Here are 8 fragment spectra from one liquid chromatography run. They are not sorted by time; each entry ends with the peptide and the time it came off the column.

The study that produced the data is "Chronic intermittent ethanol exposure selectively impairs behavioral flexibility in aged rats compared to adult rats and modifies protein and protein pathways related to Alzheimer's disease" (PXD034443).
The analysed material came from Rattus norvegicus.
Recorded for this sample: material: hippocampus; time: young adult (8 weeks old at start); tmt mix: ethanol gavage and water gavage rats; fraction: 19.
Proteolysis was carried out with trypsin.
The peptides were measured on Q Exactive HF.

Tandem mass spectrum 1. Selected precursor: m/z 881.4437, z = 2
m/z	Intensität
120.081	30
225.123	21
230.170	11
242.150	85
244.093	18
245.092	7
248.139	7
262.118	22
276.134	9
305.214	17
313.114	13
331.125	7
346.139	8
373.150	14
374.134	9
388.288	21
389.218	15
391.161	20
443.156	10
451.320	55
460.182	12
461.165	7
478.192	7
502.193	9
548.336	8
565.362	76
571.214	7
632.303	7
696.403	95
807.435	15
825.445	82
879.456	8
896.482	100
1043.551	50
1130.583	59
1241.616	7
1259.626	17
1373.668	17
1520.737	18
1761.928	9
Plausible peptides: {"IQFNESFAEMNK(+304.21)": "confident"}
Fragment annotation:
120.08: imm. F
225.12: b2-NH3
242.15: b2
244.09: int NE
248.14: int QF-CO
262.12: int FN
276.13: int QF
305.21: intact tag
313.11: int NES-H2O
331.13: int NES
373.15: int FNE-H2O
389.22: b3
391.16: int FNE
451.32: y1
478.19: int FNES
548.34: y2-NH3
565.36: y2
632.30: b5
696.40: y3
807.44: y4-H2O
825.45: y4
879.46: y5-NH3
896.48: y5
1043.55: y6
1130.58: y7
1241.62: y8-H2O
1259.63: y8
1373.67: y9
1520.74: y10
RT: 65.4 min

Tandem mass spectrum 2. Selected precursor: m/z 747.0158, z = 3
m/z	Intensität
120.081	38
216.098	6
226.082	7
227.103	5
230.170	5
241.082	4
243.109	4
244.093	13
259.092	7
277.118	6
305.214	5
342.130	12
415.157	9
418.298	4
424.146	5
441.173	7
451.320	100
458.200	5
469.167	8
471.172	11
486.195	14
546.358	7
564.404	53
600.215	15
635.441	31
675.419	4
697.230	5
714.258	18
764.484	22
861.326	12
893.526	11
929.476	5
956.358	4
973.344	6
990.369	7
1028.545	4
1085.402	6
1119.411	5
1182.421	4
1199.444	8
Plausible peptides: {"NENGAPEDEENFEEAIK(+304.21)": "confident"}
Fragment annotation:
120.08: imm. F
216.10: a2
226.08: b2-H2O
227.10: int PE
241.08: int EE-H2O
243.11: int NGA
244.09: b2
259.09: int EE
277.12: int FE
305.21: intact tag
342.13: int PED
415.16: b4
451.32: y1
458.20: a5
469.17: b5-NH3
471.17: int PEDE
486.20: b5
564.40: y2
600.22: int PEDEE
635.44: y3
714.26: int PEDEEN
764.48: y4
893.53: y5
956.36: b9
1085.40: b10
1182.42: b11-NH3
1199.44: b11
RT: 58.4 min

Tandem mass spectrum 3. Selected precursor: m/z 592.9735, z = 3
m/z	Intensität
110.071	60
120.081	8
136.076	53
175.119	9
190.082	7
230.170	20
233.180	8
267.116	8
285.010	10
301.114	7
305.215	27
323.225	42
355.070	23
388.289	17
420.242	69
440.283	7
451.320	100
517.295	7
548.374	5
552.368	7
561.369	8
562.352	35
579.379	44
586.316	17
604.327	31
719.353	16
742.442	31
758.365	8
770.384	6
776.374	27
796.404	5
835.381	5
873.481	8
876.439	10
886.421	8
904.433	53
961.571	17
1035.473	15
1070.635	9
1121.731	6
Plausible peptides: {"(+304.21)-DPSN(+0.98)GQMYQK(+304.21)": "confident"}
Fragment annotation:
136.08: imm. Y
301.11: int N(+0.98)GQ
305.22: intact tag
420.24: b1
451.32: y1
517.30: b2
561.37: y2-H2O
562.35: y2-NH3
579.38: y2
586.32: b3-H2O
604.33: b3
719.35: b4
742.44: y3
758.37: b5-H2O
776.37: b5
873.48: y4
876.44: a6
886.42: b6-H2O
904.43: b6
1035.47: b7
RT: 42.0 min

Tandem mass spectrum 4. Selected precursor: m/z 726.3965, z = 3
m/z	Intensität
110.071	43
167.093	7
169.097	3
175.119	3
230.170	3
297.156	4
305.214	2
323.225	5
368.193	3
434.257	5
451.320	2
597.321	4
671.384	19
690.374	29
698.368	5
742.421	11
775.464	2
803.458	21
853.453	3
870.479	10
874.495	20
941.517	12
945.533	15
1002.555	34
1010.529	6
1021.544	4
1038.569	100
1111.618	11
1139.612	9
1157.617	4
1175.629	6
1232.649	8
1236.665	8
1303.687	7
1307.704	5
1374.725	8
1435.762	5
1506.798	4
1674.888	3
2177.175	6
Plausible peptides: {"(+304.21)-EANALAAGHPAQAPAINTR": "confident"}
Fragment annotation:
110.07: imm. H
169.10: int PA
175.12: y1
297.16: int PAQ
305.21: intact tag
368.19: int PAQA
434.26: b1
671.38: y6
690.37: b4
742.42: y7
775.46: a5
803.46: b5
853.45: y8-NH3
870.48: y8
874.50: b6
941.52: y9
945.53: b7
1002.56: b8
1021.54: y10-NH3
1038.57: y10
1111.62: a9
1139.61: b9
1157.62: y11-H2O
1175.63: y11
1232.65: y12
1236.67: b10
1303.69: y13
1307.70: b11
1374.73: y14
1435.76: b12
1506.80: b13
1674.89: b15
2177.18: p
RT: 40.2 min

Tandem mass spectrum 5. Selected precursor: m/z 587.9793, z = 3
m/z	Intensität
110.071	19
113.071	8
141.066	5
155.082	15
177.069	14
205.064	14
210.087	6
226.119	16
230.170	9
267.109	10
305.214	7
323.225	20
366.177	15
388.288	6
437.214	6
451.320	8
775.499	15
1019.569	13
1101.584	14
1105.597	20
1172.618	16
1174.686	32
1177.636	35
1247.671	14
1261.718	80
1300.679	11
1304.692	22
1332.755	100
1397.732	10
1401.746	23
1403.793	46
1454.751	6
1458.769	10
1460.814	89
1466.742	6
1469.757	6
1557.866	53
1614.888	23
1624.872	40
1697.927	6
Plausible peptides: {"M(+15.99)GPGAASGGERPNLK(+304.21)": "probable", "MGP(+15.99)GAASGGERPNLK(+304.21)": "unlikely"}
The peaks do not settle the modification site.
Fragment annotation for the first candidate:
141.07: b2-CH4SO
155.08: int GP
177.07: a2
205.06: b2
226.12: int PGA
305.21: intact tag
366.18: b5-CH4SO
437.21: b6-CH4SO
451.32: y1
775.50: y4
1174.69: y8
1261.72: y9
1332.76: y10
1403.79: y11
1460.81: y12
1557.87: y13
1614.89: y14
RT: 27.3 min

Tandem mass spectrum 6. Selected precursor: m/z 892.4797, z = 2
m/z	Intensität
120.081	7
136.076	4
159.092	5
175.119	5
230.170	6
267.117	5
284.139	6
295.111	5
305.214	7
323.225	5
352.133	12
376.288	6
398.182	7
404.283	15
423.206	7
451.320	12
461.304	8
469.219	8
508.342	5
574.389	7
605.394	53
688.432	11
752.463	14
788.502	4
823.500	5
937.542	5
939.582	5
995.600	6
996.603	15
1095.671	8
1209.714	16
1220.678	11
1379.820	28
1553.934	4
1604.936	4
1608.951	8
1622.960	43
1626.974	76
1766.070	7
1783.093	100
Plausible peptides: {"MYGVLPWNAFPGK(+304.21)": "confident"}
Fragment annotation:
120.08: imm. F
136.08: imm. Y
159.09: imm. W
267.12: a2
295.11: b2
305.21: intact tag
352.13: b3
398.18: int PWN
451.32: y1
469.22: int PWNA
508.34: y2
605.39: y3
752.46: y4
823.50: y5
937.54: y6
1220.68: y8
RT: 88.7 min

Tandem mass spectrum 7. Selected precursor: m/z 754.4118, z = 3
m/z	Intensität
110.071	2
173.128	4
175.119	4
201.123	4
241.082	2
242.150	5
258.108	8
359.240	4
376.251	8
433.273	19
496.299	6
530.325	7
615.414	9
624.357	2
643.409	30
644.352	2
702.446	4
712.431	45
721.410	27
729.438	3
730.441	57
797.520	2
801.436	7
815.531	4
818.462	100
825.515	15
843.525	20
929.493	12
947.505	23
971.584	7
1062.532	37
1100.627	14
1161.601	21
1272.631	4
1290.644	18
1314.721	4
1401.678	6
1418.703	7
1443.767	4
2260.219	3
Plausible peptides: {"(+304.21)-AGPLSLQEVDEPPQHALR": "confident"}
Fragment annotation:
110.07: imm. H
173.13: int LS-CO
175.12: y1
201.12: int LS
242.15: int LQ
258.11: int QE
359.24: y3
376.25: b1
433.27: b2
496.30: y4
530.33: b3
615.41: a4
624.36: y5
643.41: b4
644.35: int PPQHAL
702.45: a5
712.43: b5-H2O
721.41: y6
730.44: b5
801.44: y7-NH3
815.53: a6
818.46: y7
825.52: b6-H2O
843.53: b6
929.49: y8-H2O
947.51: y8
971.58: b7
1062.53: y9
1100.63: b8
1161.60: y10
1272.63: y11-H2O
1290.64: y11
1314.72: b10
1401.68: y12-NH3
1418.70: y12
1443.77: b11
RT: 59.5 min

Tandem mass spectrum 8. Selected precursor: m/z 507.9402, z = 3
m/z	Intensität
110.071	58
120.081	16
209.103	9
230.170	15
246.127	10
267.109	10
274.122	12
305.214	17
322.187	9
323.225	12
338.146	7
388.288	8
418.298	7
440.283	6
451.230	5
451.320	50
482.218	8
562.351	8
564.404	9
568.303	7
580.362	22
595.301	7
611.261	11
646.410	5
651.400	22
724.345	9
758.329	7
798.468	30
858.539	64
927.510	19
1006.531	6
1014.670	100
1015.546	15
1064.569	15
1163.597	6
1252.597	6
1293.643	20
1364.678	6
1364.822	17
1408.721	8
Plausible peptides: {"IC(+57.02)LAHEFAEK(+304.21)": "confident"}
Fragment annotation:
110.07: imm. H
120.08: imm. F
209.10: int AH
246.13: a2
267.11: int HE
274.12: b2
305.21: intact tag
322.19: int LAH
338.15: int AHE
451.23: int LAHE
451.32: y1
482.22: int C(+57.02)LAH
562.35: y2-H2O
568.30: y7++
580.36: y2
595.30: b5
651.40: y3
724.35: b6
798.47: y4
927.51: y5
1064.57: y6
1408.72: y9
RT: 44.1 min